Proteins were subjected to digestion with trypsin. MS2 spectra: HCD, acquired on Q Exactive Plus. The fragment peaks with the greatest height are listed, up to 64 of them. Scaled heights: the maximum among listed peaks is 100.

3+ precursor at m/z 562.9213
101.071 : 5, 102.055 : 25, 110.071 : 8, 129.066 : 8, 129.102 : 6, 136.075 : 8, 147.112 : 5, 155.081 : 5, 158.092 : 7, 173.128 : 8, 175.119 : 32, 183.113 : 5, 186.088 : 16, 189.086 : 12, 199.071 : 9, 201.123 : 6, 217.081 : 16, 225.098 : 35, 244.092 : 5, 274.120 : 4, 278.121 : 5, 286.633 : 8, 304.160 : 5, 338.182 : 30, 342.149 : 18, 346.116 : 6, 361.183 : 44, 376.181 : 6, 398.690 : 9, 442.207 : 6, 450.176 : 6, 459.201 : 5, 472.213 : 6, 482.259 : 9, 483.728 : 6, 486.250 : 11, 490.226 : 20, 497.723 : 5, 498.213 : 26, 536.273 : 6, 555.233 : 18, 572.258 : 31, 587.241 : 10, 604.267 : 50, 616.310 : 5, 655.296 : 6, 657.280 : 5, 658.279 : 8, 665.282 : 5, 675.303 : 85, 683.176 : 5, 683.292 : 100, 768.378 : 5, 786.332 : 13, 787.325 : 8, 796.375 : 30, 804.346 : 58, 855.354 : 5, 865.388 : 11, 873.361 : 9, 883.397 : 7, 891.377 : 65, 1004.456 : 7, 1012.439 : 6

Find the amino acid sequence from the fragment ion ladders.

The precursor ion (m/z 562.9213, charge 3+) has a neutral mass of 1685.742 Da.

y-ion ladder, read starting at the C-terminus, from H2O plus a proton (19.018):
y1 175.119: +156.101 = R
y2 304.160: +129.041 = E
y3 361.183: +57.023 = G
y4 490.226: +129.043 = E
y5 604.267: +114.041 = N
y6 675.303: +71.036 = A
y7 804.346: +129.043 = E
y8 891.377: +87.031 = S
y9 1004.456: +113.079 = L/I
Last y -> MH+ (whole peptide): 682.29 = residues not identified by this step

b series read N-terminus first; origin at a proton (1.007):
b2 225.098: +224.091 = a gap consistent with H + S
b3 338.182: +113.084 = L/I
b4 498.213: +160.031 = C(+57.02)
b5 555.233: +57.020 = G
b6 683.292: +128.059 = Q
b7 796.375: +113.083 = L/I

That gives (224.091 Da)LC(cam)GQLSEANEGER; these steps do not settle the rest. L = Leu or Ile.

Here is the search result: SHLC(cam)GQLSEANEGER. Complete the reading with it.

The gap of 224.091 is SH, calculated 224.091.
Total: 1685.743 Da calculated, 1685.742 Da from the precursor.

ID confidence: 99%
Fragment assignments:
| m/z | ion |
|---|---|
| 175.119 | y1+ |
| 304.160 | y2+ |
| 361.183 | y3+ |
| 490.226 | y4+ |
| 604.267 | y5+ |
| 675.303 | y6+ |
| 804.346 | y7+ |
| 891.377 | y8+ |
| 1004.456 | y9+ |
| 225.098 | b2+ |
| 338.182 | b3+ |
| 498.213 | b4+ |
| 555.233 | b5+ |
| 278.121 | b5++ |
| 683.292 | b6+ |
| 342.149 | b6++ |
| 796.375 | b7+ |
| 398.690 | b7++ |
| 442.207 | b8++ |
| 158.092 | y1-NH3+ |
| 472.213 | y4-H2O+ |
| 587.241 | y5-NH3+ |
| 658.279 | y6-NH3+ |
| 786.332 | y7-H2O+ |
| 787.325 | y7-NH3+ |
| 873.361 | y8-H2O+ |
| 665.282 | b6-H2O+ |
| 865.388 | b8-H2O+ |
| 497.723 | b9-H2O++ |
| 655.296 | a6+ |
| 768.378 | a7+ |
| 173.128 | internal-LS-CO |
| 183.113 | internal-LS-H2O |
| 186.088 | internal-GQ |
| 189.086 | internal-SE-CO |
| 199.071 | internal-SE-H2O |
| 201.123 | internal-LS |
| 217.081 | internal-SE |
| 244.092 | internal-NE |
| 274.120 | internal-LC(cam) |
| 346.116 | internal-C(cam)GQ |
| 459.201 | internal-LC(cam)GQ |
| 101.071 | imm Q |
| 102.055 | imm E |
| 110.071 | imm H |